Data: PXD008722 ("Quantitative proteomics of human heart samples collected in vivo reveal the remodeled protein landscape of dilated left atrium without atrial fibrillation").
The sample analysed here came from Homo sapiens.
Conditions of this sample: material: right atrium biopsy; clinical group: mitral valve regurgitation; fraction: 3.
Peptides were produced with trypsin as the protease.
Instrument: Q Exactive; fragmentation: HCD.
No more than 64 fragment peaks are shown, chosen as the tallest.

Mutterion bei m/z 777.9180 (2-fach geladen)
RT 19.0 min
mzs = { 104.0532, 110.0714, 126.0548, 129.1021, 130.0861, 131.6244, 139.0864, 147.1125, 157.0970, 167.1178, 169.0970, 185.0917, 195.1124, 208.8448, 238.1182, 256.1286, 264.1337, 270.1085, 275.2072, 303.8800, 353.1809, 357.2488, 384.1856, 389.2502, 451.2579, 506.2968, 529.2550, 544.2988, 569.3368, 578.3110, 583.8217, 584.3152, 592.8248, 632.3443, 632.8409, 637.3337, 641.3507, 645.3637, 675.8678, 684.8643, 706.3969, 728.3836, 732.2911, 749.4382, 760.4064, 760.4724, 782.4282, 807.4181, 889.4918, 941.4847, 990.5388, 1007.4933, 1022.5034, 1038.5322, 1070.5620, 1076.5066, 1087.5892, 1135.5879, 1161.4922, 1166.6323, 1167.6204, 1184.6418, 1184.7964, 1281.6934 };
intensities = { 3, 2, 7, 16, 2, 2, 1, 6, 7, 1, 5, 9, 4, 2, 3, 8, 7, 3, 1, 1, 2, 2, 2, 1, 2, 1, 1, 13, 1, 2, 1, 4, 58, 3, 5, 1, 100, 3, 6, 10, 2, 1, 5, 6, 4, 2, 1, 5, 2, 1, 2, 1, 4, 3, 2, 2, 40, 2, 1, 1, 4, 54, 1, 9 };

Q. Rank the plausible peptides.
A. VSSPPPTIMQQNKK
Posterior probability: 99%

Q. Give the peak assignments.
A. 104.0532 is immonium M, 129.1021 is y1-H2O, 130.0861 is y1-NH3, 147.1125 is y1, 157.0970 is internal SP-CO, 167.1178 is internal PP-CO, 169.0970 is b2-H2O, 185.0917 is internal SP, 195.1124 is internal PP, 256.1286 is b3-H2O, 275.2072 is y2, 353.1809 is b4-H2O, 389.2502 is y3, 506.2968 is internal PPPTI, 544.2988 is y9++, 583.8217 is y10-H2O++, 584.3152 is y10-NH3++, 592.8248 is y10++, 632.3443 is y11-H2O++, 632.8409 is y11-NH3++, 637.3337 is internal PPPTIM, 641.3507 is y11++, 645.3637 is y5, 675.8678 is y12-H2O++, 684.8643 is y12++, 728.3836 is y13++, 889.4918 is y7, 990.5388 is y8, 1038.5322 is b10, 1070.5620 is y9-NH3, 1087.5892 is y9, 1166.6323 is y10-H2O, 1167.6204 is y10-NH3, 1184.6418 is y10, 1281.6934 is y11

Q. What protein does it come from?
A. Tensin-1 (TNS1, Q9HBL0), residues 1607 to 1620.

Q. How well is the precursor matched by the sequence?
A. Error -1.4 ppm vs. calculated m/z 777.9191.

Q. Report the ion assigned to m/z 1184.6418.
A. m/z 1184.6418 = y10; the last 10 residues (PPTIMQQNKK), charge 1+.